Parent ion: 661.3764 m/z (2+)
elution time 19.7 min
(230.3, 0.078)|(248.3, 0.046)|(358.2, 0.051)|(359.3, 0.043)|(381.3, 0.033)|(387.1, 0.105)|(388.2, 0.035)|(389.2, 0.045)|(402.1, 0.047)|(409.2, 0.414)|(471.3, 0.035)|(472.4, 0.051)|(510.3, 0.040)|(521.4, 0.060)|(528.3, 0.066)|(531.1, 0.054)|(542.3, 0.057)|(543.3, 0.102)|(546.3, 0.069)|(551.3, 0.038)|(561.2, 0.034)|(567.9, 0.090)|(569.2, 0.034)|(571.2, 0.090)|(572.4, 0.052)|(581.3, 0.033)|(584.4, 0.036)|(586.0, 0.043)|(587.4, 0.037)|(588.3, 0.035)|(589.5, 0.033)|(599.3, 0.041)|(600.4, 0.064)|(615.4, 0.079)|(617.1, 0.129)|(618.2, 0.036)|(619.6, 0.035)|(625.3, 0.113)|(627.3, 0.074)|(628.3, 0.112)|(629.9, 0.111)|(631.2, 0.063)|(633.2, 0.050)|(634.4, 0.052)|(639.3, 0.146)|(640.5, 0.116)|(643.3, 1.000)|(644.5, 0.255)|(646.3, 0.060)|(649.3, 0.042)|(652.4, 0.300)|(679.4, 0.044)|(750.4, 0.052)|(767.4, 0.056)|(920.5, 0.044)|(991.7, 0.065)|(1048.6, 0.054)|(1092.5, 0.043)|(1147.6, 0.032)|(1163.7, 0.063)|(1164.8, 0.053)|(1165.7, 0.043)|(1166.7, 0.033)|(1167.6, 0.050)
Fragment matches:
643.3  y5
991.7  y8
551.3  b3
679.4  b4
750.4  b5
920.5  b6
1048.6  b7
1147.6  b8
625.3  y5-18
652.4  p-18^2
Best match: (+229.16)-TGYQAK(+42.01)QVR
Conf.: high
Precursor mass error: +2.2 ppm
Matched intensity: 32%
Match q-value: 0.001
Organism: Homo sapiens

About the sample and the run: The biological material was derived from Homo sapiens. Experimental condition: material: cells; health: high grade serous ovarian cancer; extract: acetyl-lysine peptide enrichment (acetylome); multiplexed conditions: cell line pairs (platinum-sensitive and resistant), carboplatin 8 h, 24 h or vehicle, plus bridge channel. Proteolysis was carried out with trypsin. Acquisition details: instrument Orbitrap Fusion, fragmentation CID. Low-resolution MS/MS; allow 0.5 m/z on fragment masses.